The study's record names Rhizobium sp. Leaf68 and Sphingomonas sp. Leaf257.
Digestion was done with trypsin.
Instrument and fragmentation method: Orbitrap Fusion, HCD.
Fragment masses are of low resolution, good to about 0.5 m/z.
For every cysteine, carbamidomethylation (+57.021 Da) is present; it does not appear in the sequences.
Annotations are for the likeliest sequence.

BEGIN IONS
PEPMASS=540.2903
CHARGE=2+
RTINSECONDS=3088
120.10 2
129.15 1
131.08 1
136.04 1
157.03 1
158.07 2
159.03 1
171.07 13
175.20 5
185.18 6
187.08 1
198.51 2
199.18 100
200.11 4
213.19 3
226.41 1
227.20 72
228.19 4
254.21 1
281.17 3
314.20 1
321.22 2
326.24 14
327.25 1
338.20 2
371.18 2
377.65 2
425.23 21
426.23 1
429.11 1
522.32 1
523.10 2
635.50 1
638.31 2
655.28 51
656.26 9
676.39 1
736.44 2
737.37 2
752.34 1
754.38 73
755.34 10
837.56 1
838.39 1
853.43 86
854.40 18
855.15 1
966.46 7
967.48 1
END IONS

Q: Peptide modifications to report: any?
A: No reportable modification.

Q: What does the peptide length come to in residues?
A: 9 residues in total.

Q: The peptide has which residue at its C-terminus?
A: Arginine, written R.

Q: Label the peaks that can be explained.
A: 175.20 = y1, 338.20 = y2, 425.23 = y3, 655.28 = y5, 754.38 = y6, 853.43 = y7, 966.46 = y8, 227.20 = b2, 326.24 = b3, 199.18 = a2, 426.23 = y3 iso1, 656.26 = y5 iso1, 755.34 = y6 iso1, 854.40 = y7 iso1, 967.48 = y8 iso1

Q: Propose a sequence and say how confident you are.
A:
1. LLVVDDSYR [99%]

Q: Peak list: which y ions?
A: y1, y2, y3, y5, y6, y7 and y8.

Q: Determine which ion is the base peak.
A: The ion a2 gives the peak at m/z 199.18; it corresponds to the first 2 residues (LL), charge 1+, minus CO.

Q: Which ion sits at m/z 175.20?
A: You are looking at y1 at m/z 175.20, which corresponds to the last residue (R), charge 1+.